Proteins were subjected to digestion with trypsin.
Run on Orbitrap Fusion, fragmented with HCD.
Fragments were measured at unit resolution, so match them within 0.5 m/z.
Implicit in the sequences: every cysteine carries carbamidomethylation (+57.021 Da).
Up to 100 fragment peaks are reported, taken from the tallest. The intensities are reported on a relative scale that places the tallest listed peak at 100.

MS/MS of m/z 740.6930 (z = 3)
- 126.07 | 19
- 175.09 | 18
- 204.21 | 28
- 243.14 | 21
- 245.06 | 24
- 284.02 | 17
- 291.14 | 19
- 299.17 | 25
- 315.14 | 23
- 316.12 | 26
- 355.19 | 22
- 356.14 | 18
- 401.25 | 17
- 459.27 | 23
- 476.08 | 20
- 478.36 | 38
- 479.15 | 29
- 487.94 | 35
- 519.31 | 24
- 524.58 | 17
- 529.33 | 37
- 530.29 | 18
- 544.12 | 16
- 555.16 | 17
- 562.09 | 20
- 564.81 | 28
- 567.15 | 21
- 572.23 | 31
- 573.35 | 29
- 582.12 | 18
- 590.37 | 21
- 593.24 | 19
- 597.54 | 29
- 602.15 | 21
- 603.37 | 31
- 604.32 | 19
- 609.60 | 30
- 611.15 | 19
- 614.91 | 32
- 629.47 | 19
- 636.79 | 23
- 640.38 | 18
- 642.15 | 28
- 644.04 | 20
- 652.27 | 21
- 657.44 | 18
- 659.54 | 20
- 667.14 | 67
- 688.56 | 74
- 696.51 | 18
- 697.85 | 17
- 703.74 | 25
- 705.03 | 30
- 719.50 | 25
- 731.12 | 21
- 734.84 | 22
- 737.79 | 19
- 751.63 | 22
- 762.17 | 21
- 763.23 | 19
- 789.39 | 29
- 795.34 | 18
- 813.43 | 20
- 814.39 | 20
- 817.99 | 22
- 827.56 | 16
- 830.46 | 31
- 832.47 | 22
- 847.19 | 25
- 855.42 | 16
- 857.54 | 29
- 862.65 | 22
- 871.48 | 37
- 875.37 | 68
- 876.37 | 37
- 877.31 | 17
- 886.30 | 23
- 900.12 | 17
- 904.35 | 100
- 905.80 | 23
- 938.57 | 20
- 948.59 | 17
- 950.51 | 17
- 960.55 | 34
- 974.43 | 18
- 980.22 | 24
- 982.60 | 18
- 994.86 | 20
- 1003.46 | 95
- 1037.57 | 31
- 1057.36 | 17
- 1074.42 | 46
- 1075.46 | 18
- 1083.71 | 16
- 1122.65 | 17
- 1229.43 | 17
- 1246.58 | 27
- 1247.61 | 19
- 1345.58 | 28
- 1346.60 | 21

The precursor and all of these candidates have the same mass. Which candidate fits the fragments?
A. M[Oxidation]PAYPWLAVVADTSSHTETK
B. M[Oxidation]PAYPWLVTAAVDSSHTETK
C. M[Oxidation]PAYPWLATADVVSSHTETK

Option B: M[Oxidation]PAYPWLVTAAVDSSHTETK. The matched b and y ions number 11 for A, 17 for B and 11 for C.

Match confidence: 99%
Fragment ions: b(2) = 245.06; b(3) = 316.12; y(4) = 478.36; b(8)++ = 487.94; y(12)-H2O++ = 614.91; precursor-H2O+++ = 734.84; y(7) = 789.39; y(16)++ = 871.48; b(7) = 875.37; b(7) iso1 = 876.37; y(8) = 904.35; b(8) = 974.43; y(9) = 1003.46; y(10) = 1074.42; y(12) = 1246.58; y(12) iso1 = 1247.61; y(13) = 1345.58; y(13) iso1 = 1346.60